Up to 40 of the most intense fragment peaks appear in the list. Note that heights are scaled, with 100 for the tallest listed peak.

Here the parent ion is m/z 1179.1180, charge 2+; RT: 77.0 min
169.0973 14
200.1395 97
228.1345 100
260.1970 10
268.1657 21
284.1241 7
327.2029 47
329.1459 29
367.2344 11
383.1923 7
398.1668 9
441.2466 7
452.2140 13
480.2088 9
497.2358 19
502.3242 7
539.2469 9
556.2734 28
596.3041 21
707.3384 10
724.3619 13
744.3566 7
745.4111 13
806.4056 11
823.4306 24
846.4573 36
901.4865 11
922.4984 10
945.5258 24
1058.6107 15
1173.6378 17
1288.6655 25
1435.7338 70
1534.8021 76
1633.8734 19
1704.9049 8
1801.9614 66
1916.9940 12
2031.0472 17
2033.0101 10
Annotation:
ion	m/z
y2	260.1970
y4	502.3242
y6	745.4111
y7	846.4573
y8	945.5258
y9	1058.6107
y10	1173.6378
y11	1288.6655
y12	1435.7338
y13	1534.8021
y14	1633.8734
y15	1704.9049
y16	1801.9614
y16^2	901.4865
y17	1916.9940
y18	2031.0472
b2	228.1345
b3	327.2029
b4	441.2466
b5	556.2734
b7	724.3619
b8	823.4306
b9	922.4984
b5-NH3	539.2469
b7-NH3	707.3384
b8-NH3	806.4056
a2	200.1395
int PA	169.0973
int PAV	268.1657
int DPA	284.1241
int VND	329.1459
int PAVV	367.2344
int DPAV	383.1923
int NDPA	398.1668
Sequence: NIVNDPAVVFDDIVTNEEILK
ID confidence: very strong
Next best: none
Monoisotopic mass: 2356.2162 Da
Error: +2.2 ppm
Explained intensity: 92%
Bond coverage: 16 of 20
Source protein: ribonucleoside-diphosphate reductase (nrdB, A0A6L9JP65)
Order not shown by the fragments: N1-I2, N16-E17, E18-I19, L20-K21

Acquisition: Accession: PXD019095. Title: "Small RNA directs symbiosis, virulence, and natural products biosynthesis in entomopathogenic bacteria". Sample species: Photorhabdus laumondii. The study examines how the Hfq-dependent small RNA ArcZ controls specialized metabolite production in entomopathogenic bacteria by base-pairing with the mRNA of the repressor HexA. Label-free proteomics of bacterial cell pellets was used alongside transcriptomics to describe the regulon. Proteins were digested with trypsin. Instrument = Q Exactive.